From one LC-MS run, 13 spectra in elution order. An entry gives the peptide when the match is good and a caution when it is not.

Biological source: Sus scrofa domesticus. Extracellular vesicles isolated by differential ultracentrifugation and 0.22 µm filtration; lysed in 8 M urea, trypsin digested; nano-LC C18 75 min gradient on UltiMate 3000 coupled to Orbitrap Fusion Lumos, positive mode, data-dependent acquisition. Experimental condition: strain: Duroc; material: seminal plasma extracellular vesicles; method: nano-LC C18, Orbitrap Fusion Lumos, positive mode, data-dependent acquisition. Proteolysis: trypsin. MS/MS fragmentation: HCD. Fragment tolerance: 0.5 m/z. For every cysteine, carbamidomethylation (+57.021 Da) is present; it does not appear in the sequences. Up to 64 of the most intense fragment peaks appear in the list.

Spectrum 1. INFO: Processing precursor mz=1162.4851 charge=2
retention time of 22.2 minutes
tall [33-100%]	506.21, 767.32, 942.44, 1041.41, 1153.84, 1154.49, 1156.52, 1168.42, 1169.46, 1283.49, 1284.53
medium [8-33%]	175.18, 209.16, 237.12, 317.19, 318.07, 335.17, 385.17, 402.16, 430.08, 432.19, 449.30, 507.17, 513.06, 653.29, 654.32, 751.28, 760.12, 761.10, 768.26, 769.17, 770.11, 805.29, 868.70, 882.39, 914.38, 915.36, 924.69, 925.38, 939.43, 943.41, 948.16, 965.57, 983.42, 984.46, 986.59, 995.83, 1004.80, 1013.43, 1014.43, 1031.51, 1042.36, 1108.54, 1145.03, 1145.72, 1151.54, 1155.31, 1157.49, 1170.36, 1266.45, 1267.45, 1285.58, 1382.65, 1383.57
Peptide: GGSDLCSQHVN[Deamidated]GQTDNFGNCR, 85%; or something unlisted, 15%
Annotated peaks:
ion	m/z
y1	175.18
b4	317.19
y2	335.17
a5	402.16
b5	430.08
y3-17	432.19
y3	449.30
y4	506.21
y4 13C	507.17
y5	653.29
y6	767.32
y6 13C	768.26
b8	805.29
y7	882.39
a9	914.38
b9-17	925.38
b9	942.44
b9 13C	943.41
y16^2+	948.16
y8	983.42
b10	1041.41
b10 13C	1042.36
y10-17	1151.54
parent-18^2+	1153.84
b11	1156.52
b11 13C	1157.49
y10	1168.42
y10 13C	1169.46
y11-17	1266.45
y11	1283.49
y11 13C	1284.53
y12	1382.65

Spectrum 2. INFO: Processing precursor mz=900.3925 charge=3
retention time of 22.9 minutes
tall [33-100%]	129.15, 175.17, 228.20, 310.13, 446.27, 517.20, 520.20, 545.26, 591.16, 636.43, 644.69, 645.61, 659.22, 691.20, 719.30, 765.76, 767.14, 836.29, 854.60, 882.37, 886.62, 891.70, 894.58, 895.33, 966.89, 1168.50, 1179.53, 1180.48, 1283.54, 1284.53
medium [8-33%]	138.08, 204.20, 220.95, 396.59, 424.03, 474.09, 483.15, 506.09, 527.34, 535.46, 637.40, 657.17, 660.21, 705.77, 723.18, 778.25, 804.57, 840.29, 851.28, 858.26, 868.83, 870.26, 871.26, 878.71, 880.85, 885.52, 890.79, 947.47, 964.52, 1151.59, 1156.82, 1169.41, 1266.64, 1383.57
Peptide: FARGGSDLCSQHVN[Deamidated]GQTDNFGNCR picked at isotope +1, 90%
Annotated peaks:
ion	m/z
y1	175.17
y4	506.09
b18^3+	644.69
b12^2+	659.22
b14^2+	765.76
y23^3+	851.28
b16^2+	858.26
y7	882.37
b9-17	947.47
b9	964.52
b18^2+	966.89
a11	1151.59
y10	1168.50
y10 13C	1169.41
b11	1179.53
y11	1283.54
y11 13C	1284.53

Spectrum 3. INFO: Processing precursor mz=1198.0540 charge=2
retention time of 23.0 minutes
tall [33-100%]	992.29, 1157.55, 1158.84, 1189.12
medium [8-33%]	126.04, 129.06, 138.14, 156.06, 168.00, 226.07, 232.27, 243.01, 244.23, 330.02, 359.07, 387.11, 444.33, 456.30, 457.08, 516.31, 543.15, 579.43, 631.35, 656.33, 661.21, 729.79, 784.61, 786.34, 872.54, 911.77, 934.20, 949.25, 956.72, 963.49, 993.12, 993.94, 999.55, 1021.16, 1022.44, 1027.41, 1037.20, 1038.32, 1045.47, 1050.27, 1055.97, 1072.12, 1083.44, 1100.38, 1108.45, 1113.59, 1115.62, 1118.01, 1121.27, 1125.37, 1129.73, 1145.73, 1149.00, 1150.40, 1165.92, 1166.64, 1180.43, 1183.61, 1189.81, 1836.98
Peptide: RQEKISAAASDSGVESFDEGSSH picked at isotope +1, 80%; or something unlisted, 20%
Annotated peaks:
ion	m/z
a1	129.06
y1	156.06
y2-17	226.07
y2	243.01
y3	330.02
y4	387.11
y5	516.31
b11^2+	579.43
y11	1150.40
b11	1157.55

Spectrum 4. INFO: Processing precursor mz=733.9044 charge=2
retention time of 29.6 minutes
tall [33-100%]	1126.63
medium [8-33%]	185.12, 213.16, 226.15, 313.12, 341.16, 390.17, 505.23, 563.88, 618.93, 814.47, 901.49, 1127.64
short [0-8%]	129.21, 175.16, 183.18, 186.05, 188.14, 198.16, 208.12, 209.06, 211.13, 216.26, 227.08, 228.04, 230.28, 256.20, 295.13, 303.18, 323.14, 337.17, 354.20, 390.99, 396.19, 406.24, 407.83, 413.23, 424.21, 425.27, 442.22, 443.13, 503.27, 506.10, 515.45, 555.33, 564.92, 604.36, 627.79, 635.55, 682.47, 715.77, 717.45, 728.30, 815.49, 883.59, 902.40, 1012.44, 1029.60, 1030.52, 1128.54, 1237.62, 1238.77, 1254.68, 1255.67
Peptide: IVQPQSPLVDSQR, 99%
Annotated peaks:
ion	m/z
y1	175.16
a2	185.12
b2	213.16
y2	303.18
a3	313.12
b3	341.16
y3	390.17
y3 13C	390.99
y7^2+	407.83
y8-18^2+	442.22
y4	505.23
y4 13C	506.10
y9^2+	515.45
y10^2+	563.88
y5	604.36
y11-18^2+	618.93
y6	717.45
y7	814.47
y7 13C	815.49
y8	901.49
y8 13C	902.40
y9-17	1012.44
y9	1029.60
y9 13C	1030.52
y10	1126.63
y10 13C	1127.64
y11-17	1237.62
y11-17 13C	1238.77
y11	1254.68
y11 13C	1255.67

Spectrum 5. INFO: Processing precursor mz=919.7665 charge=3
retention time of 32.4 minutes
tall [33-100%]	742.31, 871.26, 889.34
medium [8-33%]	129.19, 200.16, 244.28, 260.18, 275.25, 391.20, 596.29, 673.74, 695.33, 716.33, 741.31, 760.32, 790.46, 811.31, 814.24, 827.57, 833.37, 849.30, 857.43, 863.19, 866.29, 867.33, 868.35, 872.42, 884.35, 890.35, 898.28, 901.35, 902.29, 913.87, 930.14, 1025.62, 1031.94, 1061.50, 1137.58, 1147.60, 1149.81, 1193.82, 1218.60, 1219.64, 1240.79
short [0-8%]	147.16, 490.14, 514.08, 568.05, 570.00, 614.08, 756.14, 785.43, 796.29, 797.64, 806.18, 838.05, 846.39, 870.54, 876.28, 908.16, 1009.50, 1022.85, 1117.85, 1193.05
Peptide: GPGCSHVSVQQLCKASCLCHTEIK picked at isotope +1, 98%
Annotated peaks:
ion	m/z
y1-18	129.19
y1	147.16
y2	260.18
y4	490.14
b6	596.29
b7	695.33
b22^3+	833.37
b16^2+ or y21^3+	849.30
y22^3+	868.35
b10	1009.50
y17^2+	1031.94
b11	1137.58
y9	1147.60
y19^2+	1149.81
y20^2+	1193.05
y10	1218.60
y10 13C	1219.64

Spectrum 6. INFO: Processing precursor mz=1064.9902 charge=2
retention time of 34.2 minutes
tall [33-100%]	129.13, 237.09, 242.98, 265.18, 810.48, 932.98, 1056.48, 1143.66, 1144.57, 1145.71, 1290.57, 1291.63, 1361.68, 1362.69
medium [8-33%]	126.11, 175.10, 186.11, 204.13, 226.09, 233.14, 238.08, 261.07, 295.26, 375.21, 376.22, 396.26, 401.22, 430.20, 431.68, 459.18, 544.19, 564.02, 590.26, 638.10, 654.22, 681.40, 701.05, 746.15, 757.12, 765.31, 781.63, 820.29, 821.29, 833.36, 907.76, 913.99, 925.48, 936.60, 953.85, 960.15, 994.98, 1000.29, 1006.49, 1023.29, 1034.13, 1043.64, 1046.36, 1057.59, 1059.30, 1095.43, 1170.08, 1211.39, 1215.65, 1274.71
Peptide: TYMENKAFSMDEHNAALR picked at isotope +1, 98%
Annotated peaks:
ion	m/z
y1	175.10
a2	237.09
b2	265.18
b3	396.26
y4	430.20
y5	544.19
y6	681.40
y7	810.48
b7-18	820.29
y8	925.48
y9	1056.48
y9 13C	1057.59
y10	1143.66
y10 13C	1144.57
y11	1290.57
y11 13C	1291.63
y12	1361.68

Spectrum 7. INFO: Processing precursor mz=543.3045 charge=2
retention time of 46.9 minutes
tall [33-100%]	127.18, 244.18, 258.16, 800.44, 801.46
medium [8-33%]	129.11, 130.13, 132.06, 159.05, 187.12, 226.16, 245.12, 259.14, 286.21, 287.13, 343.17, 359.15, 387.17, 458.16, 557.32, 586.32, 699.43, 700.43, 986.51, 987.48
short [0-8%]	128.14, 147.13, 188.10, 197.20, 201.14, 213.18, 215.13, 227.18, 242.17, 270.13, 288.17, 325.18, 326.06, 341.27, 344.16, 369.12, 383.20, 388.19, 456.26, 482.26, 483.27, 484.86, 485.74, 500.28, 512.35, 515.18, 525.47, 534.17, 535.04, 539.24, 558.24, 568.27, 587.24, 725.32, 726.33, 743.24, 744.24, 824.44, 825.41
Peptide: VWTLQVDPK, 98%
Annotated peaks:
ion	m/z
y1-18	129.11
y1-17	130.13
y1	147.13
imm. W	159.05
y2-18	226.16
y2	244.18
a2	258.16
b2	286.21
y3 or a3	359.15
b3-18	369.12
b3	387.17
b3 13C	388.19
y4	458.16
b4-18	482.26
b4	500.28
y5-18	568.27
y5	586.32
y5 13C	587.24
y6	699.43
y6 13C	700.43
y7	800.44
b7-18	824.44
b7-17	825.41
y8	986.51

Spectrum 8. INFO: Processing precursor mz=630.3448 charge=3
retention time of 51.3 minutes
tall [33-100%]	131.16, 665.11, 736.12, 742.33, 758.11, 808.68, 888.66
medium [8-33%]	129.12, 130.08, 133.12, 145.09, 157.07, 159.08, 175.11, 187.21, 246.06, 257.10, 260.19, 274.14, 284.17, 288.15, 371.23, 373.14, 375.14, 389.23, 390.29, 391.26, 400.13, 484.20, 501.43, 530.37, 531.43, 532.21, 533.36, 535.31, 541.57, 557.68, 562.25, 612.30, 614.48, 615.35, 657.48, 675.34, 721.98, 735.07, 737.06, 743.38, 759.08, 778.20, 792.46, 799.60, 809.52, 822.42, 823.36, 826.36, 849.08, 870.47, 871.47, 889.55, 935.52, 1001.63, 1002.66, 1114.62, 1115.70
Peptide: LCTWTILMKPDQKVR, 99%
Annotated peaks:
ion	m/z
y1-18	157.07
imm. W	159.08
y1	175.11
a2	246.06
y2 or b2	274.14
b3	375.14
y8^2+ or b8-18^2+	501.43
y4	530.37
y4 13C	531.43
y11^2+	665.11
y6	742.33
y6 13C	743.38
y12^2+	758.11
b13-18^2+ or y13-18^2+	799.60
y13^2+ or b13^2+	808.68
b14-18^2+	849.08
y7	870.47
y7 13C	871.47
y14^2+	888.66
y8	1001.63
y8 13C	1002.66
y9	1114.62
y9 13C	1115.70

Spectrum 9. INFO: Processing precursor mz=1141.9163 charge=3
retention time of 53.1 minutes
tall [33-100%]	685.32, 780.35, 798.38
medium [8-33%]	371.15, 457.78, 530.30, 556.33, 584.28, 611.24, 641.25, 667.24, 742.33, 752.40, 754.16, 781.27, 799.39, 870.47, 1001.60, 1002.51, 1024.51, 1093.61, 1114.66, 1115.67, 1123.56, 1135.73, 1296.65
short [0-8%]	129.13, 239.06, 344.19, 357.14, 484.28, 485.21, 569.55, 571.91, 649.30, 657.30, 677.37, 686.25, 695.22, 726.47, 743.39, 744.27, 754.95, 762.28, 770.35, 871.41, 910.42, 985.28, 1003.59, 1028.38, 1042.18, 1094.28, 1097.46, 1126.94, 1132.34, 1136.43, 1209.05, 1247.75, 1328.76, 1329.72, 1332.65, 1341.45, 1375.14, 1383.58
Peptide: TADGVTLTGINQTGDQALQNKPSSDLSVPGNPAR picked at isotope +1, 50%; or something unlisted, 50%
Annotated peaks:
ion	m/z
y6	611.24
y8-17	780.35
y8-17 13C	781.27
b9-18	798.38
b9-18 13C	799.39
y9	910.42
parent-18^3+	1135.73
y24^2+	1247.75
y13	1296.65
b14	1329.72
y26^2+	1332.65

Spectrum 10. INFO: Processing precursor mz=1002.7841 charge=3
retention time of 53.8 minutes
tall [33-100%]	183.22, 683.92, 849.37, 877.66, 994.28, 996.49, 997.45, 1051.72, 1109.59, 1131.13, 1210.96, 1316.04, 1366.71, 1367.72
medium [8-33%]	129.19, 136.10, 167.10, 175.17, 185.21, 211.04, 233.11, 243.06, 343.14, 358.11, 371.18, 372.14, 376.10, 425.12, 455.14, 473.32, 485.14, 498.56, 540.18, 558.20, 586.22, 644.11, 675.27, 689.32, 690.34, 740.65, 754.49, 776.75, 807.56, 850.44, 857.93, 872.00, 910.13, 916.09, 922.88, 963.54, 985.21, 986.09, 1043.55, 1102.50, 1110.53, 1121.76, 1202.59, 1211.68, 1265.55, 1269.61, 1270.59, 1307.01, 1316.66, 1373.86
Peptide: EMDPICGTN[Deamidated]GKSYANPCIFCSEKLGR picked at isotope +1, 85%; or something unlisted, 15%
Annotated peaks:
ion	m/z
imm. Y	136.10
y1	175.17
a2	233.11
b2-18	243.06
b3-18	358.11
b3	376.10
b4-18	455.14
y4	473.32
b5	586.22
y16^3+	644.11
y11^2+	683.92
y6	689.32
y13^2+	776.75
y21^3+	807.56
y7	849.37
y7 13C	850.44
y14^2+	857.93
y23^3+	877.66
y24^3+	916.09
y17^2+	994.28
y8	996.49
y8 13C	997.45
y18^2+	1051.72
y19^2+	1102.50
y9	1109.59
y9 13C	1110.53
b21^2+	1202.59
y21^2+	1210.96
y10	1269.61
y10 13C	1270.59
y23^2+	1316.04
y11	1366.71
y11 13C	1367.72

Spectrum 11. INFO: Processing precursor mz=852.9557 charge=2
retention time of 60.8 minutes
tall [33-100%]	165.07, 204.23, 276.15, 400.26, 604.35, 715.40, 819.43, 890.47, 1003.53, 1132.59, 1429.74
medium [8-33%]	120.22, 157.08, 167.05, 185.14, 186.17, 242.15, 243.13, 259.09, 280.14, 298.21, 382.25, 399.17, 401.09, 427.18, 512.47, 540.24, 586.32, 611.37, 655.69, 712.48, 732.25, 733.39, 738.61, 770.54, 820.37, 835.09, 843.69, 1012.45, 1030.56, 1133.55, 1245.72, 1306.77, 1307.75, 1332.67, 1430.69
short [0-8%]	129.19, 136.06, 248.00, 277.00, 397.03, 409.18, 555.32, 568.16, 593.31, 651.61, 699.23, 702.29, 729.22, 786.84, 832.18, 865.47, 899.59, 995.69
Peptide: FQPSIELASQGFPVGK, 99%
Annotated peaks:
ion	m/z
y1-18	129.19
y2	204.23
a2	248.00
b2-17	259.09
b2	276.15
y4-18	382.25
y4	400.26
y4 13C	401.09
b5-18	555.32
y6-18	586.32
y6	604.35
b6	702.29
y14^2+ or y7-17	715.40
y15-18^2+	770.54
y8	819.43
y8 13C	820.37
y9	890.47
y10	1003.53
y11	1132.59
y11 13C	1133.55
y12	1245.72
y13	1332.67
y14	1429.74
y14 13C	1430.69

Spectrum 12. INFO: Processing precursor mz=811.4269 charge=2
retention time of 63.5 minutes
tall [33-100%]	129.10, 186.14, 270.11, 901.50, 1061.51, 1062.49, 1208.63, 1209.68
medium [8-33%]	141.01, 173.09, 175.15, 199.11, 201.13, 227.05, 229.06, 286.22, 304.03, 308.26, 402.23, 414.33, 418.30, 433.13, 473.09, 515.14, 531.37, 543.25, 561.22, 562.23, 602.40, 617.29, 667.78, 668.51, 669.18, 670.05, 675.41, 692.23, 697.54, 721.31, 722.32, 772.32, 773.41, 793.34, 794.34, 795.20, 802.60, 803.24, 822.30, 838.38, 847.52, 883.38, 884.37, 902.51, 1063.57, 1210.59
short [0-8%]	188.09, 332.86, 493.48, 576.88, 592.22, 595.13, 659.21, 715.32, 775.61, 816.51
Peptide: [Formyl]-SLGKFCEGLSILNR, 80%; or S[Formyl]LGKFCEGLSILNR, 10%; or something unlisted, 10%
The fragments leave the site open.
Annotated peaks (top candidate):
ion	m/z
y1	175.15
a2	201.13
b2	229.06
b3	286.22
y3	402.23
b4	414.33
y9^2+	531.37
b5-18	543.25
b5	561.22
y5	602.40
y12^2+	697.54
b6	721.31
y7	772.32
parent-18^2+	802.60
y8	901.50
y8 13C	902.51
y9	1061.51
y9 13C	1062.49
y10	1208.63
y10 13C	1209.68

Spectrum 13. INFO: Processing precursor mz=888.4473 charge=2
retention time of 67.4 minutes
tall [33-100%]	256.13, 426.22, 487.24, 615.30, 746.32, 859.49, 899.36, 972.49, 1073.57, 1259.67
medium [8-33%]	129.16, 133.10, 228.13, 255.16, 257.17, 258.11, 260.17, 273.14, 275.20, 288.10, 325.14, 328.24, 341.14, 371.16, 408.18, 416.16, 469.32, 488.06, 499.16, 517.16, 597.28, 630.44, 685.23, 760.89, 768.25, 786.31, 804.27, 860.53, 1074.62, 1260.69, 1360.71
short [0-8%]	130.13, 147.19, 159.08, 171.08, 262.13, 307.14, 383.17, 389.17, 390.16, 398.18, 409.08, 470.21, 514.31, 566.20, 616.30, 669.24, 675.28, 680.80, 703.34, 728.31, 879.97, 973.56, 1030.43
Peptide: [Formyl]-NLCTWTILMKPDQK, 85%; or something unlisted, 15%
Annotated peaks:
ion	m/z
y1-18	129.16
y1	147.19
imm. W	159.08
a2	228.13
b2	256.13
y2-17	258.11
y2	275.20
y3	390.16
b3-18	398.18
b3	416.16
y4-18	469.32
y4	487.24
y4 13C	488.06
b4-18	499.16
b4	517.16
y5-18	597.28
y5	615.30
y5 13C	616.30
y10^2+	630.44
a5	675.28
y11^2+	680.80
b5-18	685.23
b5	703.34
y6-18	728.31
y6	746.32
y12^2+	760.89
b6-18	786.31
b6	804.27
y7	859.49
y7 13C	860.53
b7-18	899.36
y8	972.49
y8 13C	973.56
b8	1030.43
y9	1073.57
y9 13C	1074.62
y10	1259.67
y10 13C	1260.69
y11	1360.71